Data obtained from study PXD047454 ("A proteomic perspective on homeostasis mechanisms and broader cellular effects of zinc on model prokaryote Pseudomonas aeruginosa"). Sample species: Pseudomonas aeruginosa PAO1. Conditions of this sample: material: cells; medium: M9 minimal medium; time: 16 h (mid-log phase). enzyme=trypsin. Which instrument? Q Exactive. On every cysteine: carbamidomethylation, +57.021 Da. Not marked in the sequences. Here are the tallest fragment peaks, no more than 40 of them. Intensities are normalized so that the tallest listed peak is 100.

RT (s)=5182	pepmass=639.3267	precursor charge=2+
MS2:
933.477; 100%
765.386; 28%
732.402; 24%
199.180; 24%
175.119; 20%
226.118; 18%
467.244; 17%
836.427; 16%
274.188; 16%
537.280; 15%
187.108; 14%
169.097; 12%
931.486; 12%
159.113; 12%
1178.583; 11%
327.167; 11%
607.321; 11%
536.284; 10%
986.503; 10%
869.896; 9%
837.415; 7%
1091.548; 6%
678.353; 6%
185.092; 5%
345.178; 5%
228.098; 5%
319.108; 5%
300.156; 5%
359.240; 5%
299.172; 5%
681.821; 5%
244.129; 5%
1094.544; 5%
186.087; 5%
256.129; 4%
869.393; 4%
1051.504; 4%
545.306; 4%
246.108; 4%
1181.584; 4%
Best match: VSGTPASAFGEVR
Conf.: confident
Alternatives: none
PTMs: none; Precursor error: -1.8 ppm; Intensity explained: 66%; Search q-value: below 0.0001; Protein match: DNA ligase (ligA, Q9I3I4); Organism: Pseudomonas aeruginosa; Neutral mass: 1276.639 Da
Fragment annotation: 159.113 a2, 169.097 b2-H2O, 175.119 y1, 187.108 b2, 226.118 b3-H2O, 228.098 internal SGT-H2O, 244.129 b3, 246.108 internal SGT, 256.129 internal GTP, 274.188 y2, 327.167 b4-H2O, 345.178 b4, 467.244 y9²⁺, 607.321 y5, 678.353 y6, 765.386 y7, 836.427 y8, 933.477 y9, 1091.548 y11, 1178.583 y12